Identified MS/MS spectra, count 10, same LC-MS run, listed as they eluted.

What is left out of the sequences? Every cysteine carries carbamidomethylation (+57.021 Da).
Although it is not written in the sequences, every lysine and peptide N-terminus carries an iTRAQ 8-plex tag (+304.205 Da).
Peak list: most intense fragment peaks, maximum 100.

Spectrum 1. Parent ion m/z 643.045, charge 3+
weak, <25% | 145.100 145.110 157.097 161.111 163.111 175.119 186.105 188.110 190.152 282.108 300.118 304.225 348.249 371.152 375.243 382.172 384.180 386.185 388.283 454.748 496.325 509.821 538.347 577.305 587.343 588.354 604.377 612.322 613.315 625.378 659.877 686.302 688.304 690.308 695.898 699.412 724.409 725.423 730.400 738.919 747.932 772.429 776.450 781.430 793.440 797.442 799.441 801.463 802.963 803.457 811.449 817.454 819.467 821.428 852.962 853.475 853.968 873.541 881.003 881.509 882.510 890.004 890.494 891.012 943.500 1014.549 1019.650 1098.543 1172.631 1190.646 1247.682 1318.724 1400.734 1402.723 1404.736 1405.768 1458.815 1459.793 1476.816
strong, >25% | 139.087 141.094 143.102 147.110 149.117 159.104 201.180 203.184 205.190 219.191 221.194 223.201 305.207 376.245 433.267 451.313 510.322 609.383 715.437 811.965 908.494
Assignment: AGPGKPSDASK (confident, 99%)
Annotation: 376.245 [b1+], 908.494 [y6+], 433.267 [b2+], 609.383 [y3+], 510.322 [b5++], 451.313 [y1+], 659.877 [b8++], 538.347 [y2+], 1318.724 [b8+], 587.343 [b4+], 776.450 [y10++], 747.932 [y9++], 890.494 [y6-H2O+], 811.449 [y5+], 348.249 [a1+], 724.409 [y4+], 300.118 [internal PSD], 282.108 [internal PSD-H2O], 1476.816 [b10+], 454.748 [y6++], 1459.793 [b10-NH3+], 793.440 [y5-H2O+], 730.400 [b10-NH3++], 371.152 [internal PSDA], 1458.815 [b10-H2O+], 1019.650 [b5+], 738.919 [b10++], 699.412 [y8++]

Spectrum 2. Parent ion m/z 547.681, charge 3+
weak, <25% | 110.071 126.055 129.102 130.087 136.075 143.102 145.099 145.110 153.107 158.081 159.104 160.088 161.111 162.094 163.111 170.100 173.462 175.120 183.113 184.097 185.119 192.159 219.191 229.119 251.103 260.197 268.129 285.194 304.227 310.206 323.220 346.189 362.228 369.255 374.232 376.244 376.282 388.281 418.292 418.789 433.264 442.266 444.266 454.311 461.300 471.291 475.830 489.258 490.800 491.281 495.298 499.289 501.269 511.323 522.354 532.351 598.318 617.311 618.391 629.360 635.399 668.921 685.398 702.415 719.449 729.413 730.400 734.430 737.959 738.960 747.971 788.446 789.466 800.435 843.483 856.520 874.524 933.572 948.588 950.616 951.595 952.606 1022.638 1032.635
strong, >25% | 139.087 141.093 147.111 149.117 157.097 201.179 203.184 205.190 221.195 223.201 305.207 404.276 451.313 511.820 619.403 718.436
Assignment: VKADPAK (confident, 99%)
Annotation: 511.820 [b4++], 619.403 [y3+], 451.313 [y1+], 404.276 [b1+], 418.789 [b2++], 522.354 [y2+], 454.311 [b3++], 376.282 [a1+], 1022.638 [b4+], 788.446 [y5-NH3+], 310.206 [y3++], 734.430 [y4+]

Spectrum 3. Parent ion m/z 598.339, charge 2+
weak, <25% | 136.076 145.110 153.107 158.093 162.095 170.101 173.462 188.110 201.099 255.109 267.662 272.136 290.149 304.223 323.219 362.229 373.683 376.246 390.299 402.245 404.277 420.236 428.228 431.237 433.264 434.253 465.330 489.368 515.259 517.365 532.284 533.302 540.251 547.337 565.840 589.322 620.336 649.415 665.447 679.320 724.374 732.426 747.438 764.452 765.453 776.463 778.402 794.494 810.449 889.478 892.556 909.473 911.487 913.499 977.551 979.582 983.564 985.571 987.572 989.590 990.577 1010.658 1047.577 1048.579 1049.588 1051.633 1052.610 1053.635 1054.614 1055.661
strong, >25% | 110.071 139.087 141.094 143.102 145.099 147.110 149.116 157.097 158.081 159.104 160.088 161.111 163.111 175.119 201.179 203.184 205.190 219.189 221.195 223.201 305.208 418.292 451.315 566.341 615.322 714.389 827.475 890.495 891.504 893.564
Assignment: LVM[Oxidation]TAANR (fairly confident, 90%)
Annotation: 566.341 [precursor-CH4SO++], 175.119 [y1+], 418.292 [b1+], 714.389 [y7-CH4SO+], 615.322 [y6-CH4SO+], 489.368 [a2+], 517.365 [b2+], 431.237 [y4+], 390.299 [a1+], 532.284 [y5+], 272.136 [y2-NH3+], 765.453 [b4+], 515.259 [y5-NH3+], 679.320 [y6+], 747.438 [b4-H2O+], 158.093 [y1-NH3+]

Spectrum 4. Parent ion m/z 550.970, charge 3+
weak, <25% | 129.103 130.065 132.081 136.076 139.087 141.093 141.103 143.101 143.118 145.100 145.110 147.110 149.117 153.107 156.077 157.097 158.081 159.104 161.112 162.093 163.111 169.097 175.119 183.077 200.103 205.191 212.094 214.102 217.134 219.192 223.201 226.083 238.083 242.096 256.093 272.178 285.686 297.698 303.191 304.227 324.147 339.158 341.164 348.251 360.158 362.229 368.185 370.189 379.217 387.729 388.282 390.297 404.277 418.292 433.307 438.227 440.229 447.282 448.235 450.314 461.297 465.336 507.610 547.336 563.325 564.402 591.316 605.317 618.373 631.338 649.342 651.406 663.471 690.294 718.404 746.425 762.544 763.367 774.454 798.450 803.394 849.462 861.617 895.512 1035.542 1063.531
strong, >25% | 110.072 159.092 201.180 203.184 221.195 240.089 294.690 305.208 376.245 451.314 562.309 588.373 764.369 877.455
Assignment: AADSDLWHK (confident, 99%)
Annotation: 764.369 [b5+], 451.314 [y1+], 159.092 [imm W], 294.690 [y2++], 376.245 [b1+], 588.373 [y2+], 877.455 [b6+], 562.309 [b3+], 110.072 [imm H], 447.282 [b2+], 379.217 [y3-NH3++], 849.462 [a6+], 774.454 [y3+], 649.342 [b4+], 387.729 [y3++], 433.307 [y1-H2O+], 1035.542 [a7+], 1063.531 [b7+], 348.251 [a1+], 631.338 [b4-H2O+]

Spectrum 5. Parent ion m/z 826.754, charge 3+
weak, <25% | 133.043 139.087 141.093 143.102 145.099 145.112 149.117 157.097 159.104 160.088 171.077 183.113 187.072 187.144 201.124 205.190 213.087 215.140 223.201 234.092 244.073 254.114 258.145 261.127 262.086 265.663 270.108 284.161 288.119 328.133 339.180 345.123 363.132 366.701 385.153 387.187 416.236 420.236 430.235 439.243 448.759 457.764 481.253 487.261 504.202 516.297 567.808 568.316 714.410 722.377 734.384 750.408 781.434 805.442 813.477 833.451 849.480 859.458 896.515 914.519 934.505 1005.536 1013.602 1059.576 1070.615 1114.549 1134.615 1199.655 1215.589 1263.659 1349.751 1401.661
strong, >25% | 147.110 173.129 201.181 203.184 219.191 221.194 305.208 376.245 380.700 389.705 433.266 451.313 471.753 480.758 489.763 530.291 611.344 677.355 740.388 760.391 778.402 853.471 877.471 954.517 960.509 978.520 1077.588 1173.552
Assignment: AGPM[Oxidation]TVTVGETCTLECK (confident, 99%)
Annotation: 611.344 [y2+], 740.388 [y3+], 376.245 [b1+], 451.313 [y1+], 433.266 [b2+], 877.471 [b6+], 960.509 [b7-H2O+], 978.520 [b7+], 778.402 [b5+], 677.355 [b4+], 853.471 [y4+], 954.517 [y5+], 1077.588 [b8+], 760.391 [b5-H2O+], 173.129 [internal TV-CO], 187.072 [internal GE], 1114.549 [y6+], 722.377 [y3-H2O+], 201.124 [internal TV], 813.477 [b6-CH4SO+], 288.119 [internal GET], 1263.659 [b10+], 262.086 [internal TC], 1059.576 [b8-H2O+], 133.043 [imm C(cam)], 914.519 [b7-CH4SO+], 1215.589 [y7+], 1401.661 [y9+], 849.480 [a6+], 1134.615 [b9+], 157.097 [internal VG], 270.108 [internal GET-H2O], 859.458 [b6-H2O+], 258.145 [internal TVG], 187.144 [internal TL-CO], 345.123 [internal TCT-H2O], 387.187 [internal TVGE], 215.140 [internal TL], 244.073 [internal TC-H2O], 363.132 [internal TCT], 1199.655 [b10-CH4SO+], 183.113 [internal TV-H2O], 234.092 [internal TC-CO], 1070.615 [b9-CH4SO+], 750.408 [a5+]

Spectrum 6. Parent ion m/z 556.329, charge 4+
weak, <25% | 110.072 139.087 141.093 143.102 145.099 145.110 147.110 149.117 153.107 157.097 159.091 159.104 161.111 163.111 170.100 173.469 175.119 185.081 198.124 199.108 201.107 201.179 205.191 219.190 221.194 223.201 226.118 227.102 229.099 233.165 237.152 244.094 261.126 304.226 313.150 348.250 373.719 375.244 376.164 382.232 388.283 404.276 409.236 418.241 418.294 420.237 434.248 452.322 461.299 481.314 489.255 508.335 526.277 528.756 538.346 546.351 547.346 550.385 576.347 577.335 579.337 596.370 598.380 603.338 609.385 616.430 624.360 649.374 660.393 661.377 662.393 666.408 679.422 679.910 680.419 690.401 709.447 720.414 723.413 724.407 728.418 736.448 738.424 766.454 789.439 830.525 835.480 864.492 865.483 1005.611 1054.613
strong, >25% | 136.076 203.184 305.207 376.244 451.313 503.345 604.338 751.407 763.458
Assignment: APMFIYKPQSK (confident, 99%)
Annotation: 376.244 [b1+], 604.338 [b3+], 763.458 [y4+], 451.313 [y1+], 136.076 [imm Y], 751.407 [b4+], 538.346 [y2+], 382.232 [y4++], 864.492 [b5+], 576.347 [a3+], 723.413 [a4+], 598.380 [y5++], 649.374 [y3-NH3+], 679.910 [y6++], 348.250 [a1+], 373.719 [y4-NH3++], 666.408 [y3+], 376.164 [internal PMF], 313.150 [internal PQS], 709.447 [internal IYK], 736.448 [y7++]
Probably co-isolated: VVIVDPETGK, charge 3, m/z 555.67; its peaks: 503.345 [b2+], 508.335 [y2+], 609.385 [y3+], 616.430 [b3+], 738.424 [y4+], 830.525 [b5+], 835.480 [y5+]

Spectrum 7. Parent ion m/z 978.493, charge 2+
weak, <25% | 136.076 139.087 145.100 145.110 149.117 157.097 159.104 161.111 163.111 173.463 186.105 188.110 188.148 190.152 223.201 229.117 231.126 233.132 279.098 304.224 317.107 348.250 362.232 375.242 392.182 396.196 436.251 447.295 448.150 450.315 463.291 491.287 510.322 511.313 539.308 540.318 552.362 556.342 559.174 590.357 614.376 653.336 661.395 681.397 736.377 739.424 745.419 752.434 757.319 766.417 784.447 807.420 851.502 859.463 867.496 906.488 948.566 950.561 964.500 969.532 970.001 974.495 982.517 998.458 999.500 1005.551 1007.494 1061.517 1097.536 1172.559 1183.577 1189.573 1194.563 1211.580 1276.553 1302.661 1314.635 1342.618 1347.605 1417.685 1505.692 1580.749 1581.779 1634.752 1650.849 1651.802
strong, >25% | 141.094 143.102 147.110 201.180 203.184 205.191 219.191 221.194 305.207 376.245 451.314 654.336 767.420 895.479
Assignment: AYDLQSDNMYK (confident, 99%)
Annotation: 654.336 [b3+], 376.245 [b1+], 451.314 [y1+], 895.479 [b5+], 767.420 [b4+], 539.308 [b2+], 614.376 [y2+], 1211.580 [b8+], 1097.536 [b7+], 859.463 [y4+], 511.313 [a2+], 136.076 [imm Y], 1061.517 [y6+], 348.250 [a1+], 1342.618 [b9+], 745.419 [y3+], 739.424 [a4+], 1302.661 [y8+], 982.517 [b6+], 1189.573 [y7+], 1505.692 [b10+], 974.495 [y5+], 229.117 [internal DL], 317.107 [internal SDN], 1417.685 [y9+], 1172.559 [y7-NH3+], 1580.749 [y10+], 964.500 [b6-H2O+], 279.098 [internal YD], 1194.563 [b8-NH3+], 392.182 [internal YDL], 448.150 [internal SDNM], 1183.577 [a8+]

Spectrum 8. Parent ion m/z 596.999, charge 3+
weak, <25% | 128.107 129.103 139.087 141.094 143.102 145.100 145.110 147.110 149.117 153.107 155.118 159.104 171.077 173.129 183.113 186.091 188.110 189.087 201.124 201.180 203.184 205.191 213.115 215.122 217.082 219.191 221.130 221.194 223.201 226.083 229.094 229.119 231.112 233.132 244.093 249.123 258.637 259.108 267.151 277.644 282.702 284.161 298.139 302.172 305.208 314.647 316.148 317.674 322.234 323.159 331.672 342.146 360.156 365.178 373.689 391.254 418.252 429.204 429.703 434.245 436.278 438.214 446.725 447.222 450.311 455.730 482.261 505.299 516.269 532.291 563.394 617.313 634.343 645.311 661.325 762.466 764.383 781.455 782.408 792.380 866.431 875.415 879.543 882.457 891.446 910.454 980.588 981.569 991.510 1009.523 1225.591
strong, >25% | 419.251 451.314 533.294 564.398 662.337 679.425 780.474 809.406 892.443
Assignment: NNEFTVTDLK (confident, 99%)
Annotation: 662.337 [b3+], 451.314 [y1+], 533.294 [b2+], 892.443 [b5-H2O+], 564.398 [y2+], 419.251 [b1+], 809.406 [b4+], 780.474 [y4+], 679.425 [y3+], 910.454 [b5+], 201.124 [internal TV], 634.343 [a3+], 173.129 [internal TV-CO], 231.112 [internal FT-H2O], 217.082 [internal TD], 645.311 [b3-NH3+], 505.299 [a2+], 879.543 [y5+], 189.087 [internal TD-CO], 516.269 [b2-NH3+], 249.123 [internal FT], 244.093 [internal NE], 882.457 [a5+], 183.113 [internal TV-H2O], 1225.591 [b8+], 284.161 [internal TVT-H2O], 980.588 [y6+], 1009.523 [b6+], 792.380 [b4-NH3+], 762.466 [y4-H2O+], 298.139 [internal VTD-H2O], 991.510 [b6-H2O+], 226.083 [internal NE-H2O], 282.702 [y2++], 391.254 [a1+], 302.172 [internal TVT], 316.148 [internal VTD]

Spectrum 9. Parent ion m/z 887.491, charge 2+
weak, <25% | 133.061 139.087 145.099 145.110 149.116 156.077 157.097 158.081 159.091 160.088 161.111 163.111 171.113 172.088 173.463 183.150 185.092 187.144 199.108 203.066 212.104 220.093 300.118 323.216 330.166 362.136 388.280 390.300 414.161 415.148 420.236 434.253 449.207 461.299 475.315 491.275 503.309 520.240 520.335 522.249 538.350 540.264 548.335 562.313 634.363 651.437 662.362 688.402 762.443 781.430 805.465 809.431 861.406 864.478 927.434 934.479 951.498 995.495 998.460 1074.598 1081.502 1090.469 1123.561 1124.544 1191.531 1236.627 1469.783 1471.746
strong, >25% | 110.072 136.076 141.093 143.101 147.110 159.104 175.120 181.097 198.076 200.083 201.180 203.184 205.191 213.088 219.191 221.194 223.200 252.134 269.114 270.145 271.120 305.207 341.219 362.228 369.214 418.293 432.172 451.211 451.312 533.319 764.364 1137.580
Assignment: LDEFGEQLSK (fairly confident, 90%)
Annotation: 451.312 [y1+], 533.319 [b2+], 418.293 [b1+], 520.335 [y2-H2O+], 1123.561 [b7+], 662.362 [b3+], 995.495 [b6+], 538.350 [y2+], 1236.627 [b8+], 781.430 [a4+], 809.431 [b4+], 651.437 [y3+], 390.300 [a1+], 634.363 [a3+]

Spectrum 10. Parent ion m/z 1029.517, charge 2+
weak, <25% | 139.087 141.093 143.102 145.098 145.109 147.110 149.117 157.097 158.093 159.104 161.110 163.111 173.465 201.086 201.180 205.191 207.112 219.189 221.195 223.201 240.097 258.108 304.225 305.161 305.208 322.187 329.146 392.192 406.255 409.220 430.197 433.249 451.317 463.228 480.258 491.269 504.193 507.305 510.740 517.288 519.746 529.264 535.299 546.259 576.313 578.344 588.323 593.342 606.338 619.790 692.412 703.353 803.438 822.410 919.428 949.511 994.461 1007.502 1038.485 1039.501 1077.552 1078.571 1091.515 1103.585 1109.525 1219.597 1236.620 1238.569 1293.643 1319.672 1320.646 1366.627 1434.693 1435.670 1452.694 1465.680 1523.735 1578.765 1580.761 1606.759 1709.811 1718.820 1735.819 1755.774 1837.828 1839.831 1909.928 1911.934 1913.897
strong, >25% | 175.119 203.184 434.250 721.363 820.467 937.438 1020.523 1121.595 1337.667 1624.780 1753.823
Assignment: ETADTDTAEQVIASFR (confident, 99%)
Protein: F-actin cross-linking protein (ACTN2, F1RHL9)
Annotation: 434.250 [b1+], 1121.595 [y10+], 721.363 [b4+], 1337.667 [y12+], 175.119 [y1+], 1020.523 [precursor-H2O++], 1624.780 [y15+], 937.438 [b6+], 820.467 [y7+], 535.299 [b2+], 480.258 [y4+], 1452.694 [y13+], 593.342 [y5+], 1523.735 [y14+], 606.338 [b3+], 406.255 [a1+], 1238.569 [b9+], 1236.620 [y11+], 409.220 [y3+], 949.511 [y8+], 517.288 [b2-H2O+], 692.412 [y6+], 1038.485 [b7+], 1109.525 [b8+], 1366.627 [b10+], 322.187 [y2+], 305.161 [y2-NH3+], 822.410 [b5+], 258.108 [internal EQ], 578.344 [a3+], 588.323 [b3-H2O+], 392.192 [y3-NH3+], 158.093 [y1-NH3+], 507.305 [a2+], 463.228 [y4-NH3+], 329.146 [internal AEQ], 240.097 [internal EQ-H2O], 1103.585 [y10-H2O+], 1465.680 [b11+], 1435.670 [y13-NH3+], 1219.597 [y11-NH3+], 919.428 [b6-H2O+], 201.086 [internal AE], 703.353 [b4-H2O+], 1606.759 [y15-H2O+], 1319.672 [y12-H2O+], 1091.515 [b8-H2O+], 1320.646 [y12-NH3+], 1578.765 [b12+], 803.438 [y7-NH3+], 1718.820 [b14-H2O+], 1434.693 [y13-H2O+], 576.313 [y5-NH3+]

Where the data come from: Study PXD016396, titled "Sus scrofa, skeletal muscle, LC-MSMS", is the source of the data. Sample source (organism): Sus scrofa domesticus. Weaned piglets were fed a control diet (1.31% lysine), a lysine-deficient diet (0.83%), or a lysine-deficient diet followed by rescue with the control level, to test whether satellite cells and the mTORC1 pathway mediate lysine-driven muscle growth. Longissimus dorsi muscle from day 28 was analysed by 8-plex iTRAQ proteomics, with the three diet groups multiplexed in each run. Sample details: run type: fraction series; strain: Duroc x Landrace x Large White crossbred; material: longissimus dorsi skeletal muscle; multiplexed diets: control (1.31% lysine), lysine deficiency (0.83% lysine), lysine rescue, pooled reference; fraction: 10. The digesting enzyme was trypsin. MS instrument: Orbitrap Fusion | fragmentation: HCD.